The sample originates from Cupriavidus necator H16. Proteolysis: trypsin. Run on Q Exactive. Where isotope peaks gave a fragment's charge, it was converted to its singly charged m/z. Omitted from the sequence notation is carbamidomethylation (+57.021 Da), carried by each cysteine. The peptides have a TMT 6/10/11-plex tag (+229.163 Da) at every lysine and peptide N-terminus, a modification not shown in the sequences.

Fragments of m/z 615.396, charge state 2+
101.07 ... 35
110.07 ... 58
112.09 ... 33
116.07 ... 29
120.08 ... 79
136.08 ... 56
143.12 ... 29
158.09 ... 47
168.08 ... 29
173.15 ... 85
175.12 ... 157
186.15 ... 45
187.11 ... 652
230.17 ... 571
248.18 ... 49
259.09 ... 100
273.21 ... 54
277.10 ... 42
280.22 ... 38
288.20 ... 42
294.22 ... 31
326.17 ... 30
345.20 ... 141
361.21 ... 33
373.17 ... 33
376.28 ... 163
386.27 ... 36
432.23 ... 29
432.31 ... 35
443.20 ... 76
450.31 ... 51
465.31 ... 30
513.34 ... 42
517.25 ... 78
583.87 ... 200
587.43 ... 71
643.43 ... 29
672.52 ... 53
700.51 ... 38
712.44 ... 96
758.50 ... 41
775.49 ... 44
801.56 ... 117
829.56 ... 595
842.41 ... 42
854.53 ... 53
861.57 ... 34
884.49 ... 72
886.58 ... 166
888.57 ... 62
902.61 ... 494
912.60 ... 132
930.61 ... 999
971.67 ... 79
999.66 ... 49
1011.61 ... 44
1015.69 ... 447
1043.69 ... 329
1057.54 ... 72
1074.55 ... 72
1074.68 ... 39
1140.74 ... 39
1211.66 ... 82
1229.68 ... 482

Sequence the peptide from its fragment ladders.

The precursor at m/z 615.396, charge 2+, has a neutral mass of 1228.777 Da.

With a proton (1.007) as the starting point, the b ladder from the N-terminus reads:
b1 587.43: +586.42 = K(+229.16) with the terminal +229.16
b2 700.51: +113.08 = L/I
b3 829.56: +129.05 = E
b4 930.61: +101.05 = T
b5 1043.69: +113.08 = L/I
b6 1140.74: +97.05 = P
From the end of the b ladder to the whole peptide (MH+, less water): 71.03 = A

Peptide match KIETIPA; calc. mass 1228.780 Da. Telling L from I takes more than these masses.

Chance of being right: 90%
Other candidates: KLETLPA, probability 5%
Labelled peaks (best match): y2+ = 187.11, cleaved tag = 230.17, b5-H2O++ = 513.34, b1+ = 587.43, a2+ = 672.52, b2+ = 700.51, a3+ = 801.56, b3+ = 829.56, a4+ = 902.61, b4-H2O+ = 912.60, b4+ = 930.61, a5+ = 1015.69, b5+ = 1043.69, b6+ = 1140.74